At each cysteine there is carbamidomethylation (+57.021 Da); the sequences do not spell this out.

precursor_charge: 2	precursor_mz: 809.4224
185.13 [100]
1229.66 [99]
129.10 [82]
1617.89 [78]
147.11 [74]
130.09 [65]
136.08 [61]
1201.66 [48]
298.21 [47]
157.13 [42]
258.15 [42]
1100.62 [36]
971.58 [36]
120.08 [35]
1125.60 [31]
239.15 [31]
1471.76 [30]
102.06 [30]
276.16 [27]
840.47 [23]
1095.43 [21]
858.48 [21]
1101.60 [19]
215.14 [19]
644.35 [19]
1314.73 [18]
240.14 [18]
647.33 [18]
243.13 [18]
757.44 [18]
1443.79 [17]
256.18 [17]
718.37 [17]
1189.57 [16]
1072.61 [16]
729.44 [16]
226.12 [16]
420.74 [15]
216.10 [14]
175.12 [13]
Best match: AILMPM(+15.99)NLAASDGVAK - probable
Modifications: oxidation on M6; Elemental formula: C69H120N18O22S2; Theoretical neutral mass: 1616.8266 Da; Intensity explained: 34%; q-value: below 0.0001; Precursor neutral mass: 1616.830 Da; Stretches of unproven order: A1-I2, P5-L8, A10-A15
Matched peaks: 185.13 is b2, 129.10 is y1-H2O, 147.11 is y1, 130.09 is y1-NH3, 298.21 is b3, 157.13 is a2, 647.33 is y7, 718.37 is y8, 1189.57 is y12
Likely interfering peptide: VRYPQLTLEELEK/2 at m/z 809.45, with 256.18 is b2, 276.16 is y2, 644.35 is b5, 757.44 is b6, 858.48 is b7, 1100.62 is b9

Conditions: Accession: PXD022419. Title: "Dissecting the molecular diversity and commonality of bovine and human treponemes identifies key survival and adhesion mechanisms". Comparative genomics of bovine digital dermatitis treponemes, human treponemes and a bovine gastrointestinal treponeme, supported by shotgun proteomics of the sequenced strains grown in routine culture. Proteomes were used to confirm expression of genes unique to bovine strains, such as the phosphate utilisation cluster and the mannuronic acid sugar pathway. Experimental condition: material: cell pellet. enzyme=trypsin. The instrument was Q Exactive.